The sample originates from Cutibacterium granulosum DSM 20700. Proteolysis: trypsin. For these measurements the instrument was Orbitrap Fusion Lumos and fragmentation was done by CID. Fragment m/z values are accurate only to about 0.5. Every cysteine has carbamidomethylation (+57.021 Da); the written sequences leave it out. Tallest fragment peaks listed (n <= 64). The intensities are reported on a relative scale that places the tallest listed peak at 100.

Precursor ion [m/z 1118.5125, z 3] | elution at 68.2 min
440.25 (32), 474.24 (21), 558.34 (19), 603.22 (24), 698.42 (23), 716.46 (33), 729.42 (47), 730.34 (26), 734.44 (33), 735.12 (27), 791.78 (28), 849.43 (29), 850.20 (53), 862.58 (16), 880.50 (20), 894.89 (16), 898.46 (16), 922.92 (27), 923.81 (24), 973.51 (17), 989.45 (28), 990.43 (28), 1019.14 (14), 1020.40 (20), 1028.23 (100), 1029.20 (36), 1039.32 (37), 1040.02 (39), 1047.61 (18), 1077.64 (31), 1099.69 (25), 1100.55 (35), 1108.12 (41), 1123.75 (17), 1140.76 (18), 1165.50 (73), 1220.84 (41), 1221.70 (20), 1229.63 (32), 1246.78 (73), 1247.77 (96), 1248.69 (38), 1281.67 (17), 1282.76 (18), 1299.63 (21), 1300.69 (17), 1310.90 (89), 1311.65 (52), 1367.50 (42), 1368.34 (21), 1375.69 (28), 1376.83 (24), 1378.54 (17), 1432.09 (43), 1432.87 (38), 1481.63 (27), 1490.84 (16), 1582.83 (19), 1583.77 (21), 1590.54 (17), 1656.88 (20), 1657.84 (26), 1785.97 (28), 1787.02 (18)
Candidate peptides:
#1 GTSFVEIYQNCPIFN(+0.98)DGAFDGYKGPEAAER 0.80
#2 anything else 0.20
Peak identities:
474.24,b5-18
558.34,y5-17
603.22,b6-18
716.46,b7-18
729.42,y7
730.34,y7 isotope
734.44,b7
791.78,y15^2+
849.43,y16^2+
922.92,y17^2+
1019.14,y19-18^2+
1020.40,y9
1028.23,y19^2+
1077.64,y10
1108.12,y20^2+
1165.50,y21^2+
1281.67,b11-18
1299.63,b11
1300.69,b11 isotope
1310.90,y23^2+
1367.50,y24^2+
1378.54,b12-18
1432.09,y25^2+
1582.83,y15
1583.77,y15 isotope
1590.54,b29^2+
1656.88,b14
1657.84,b14 isotope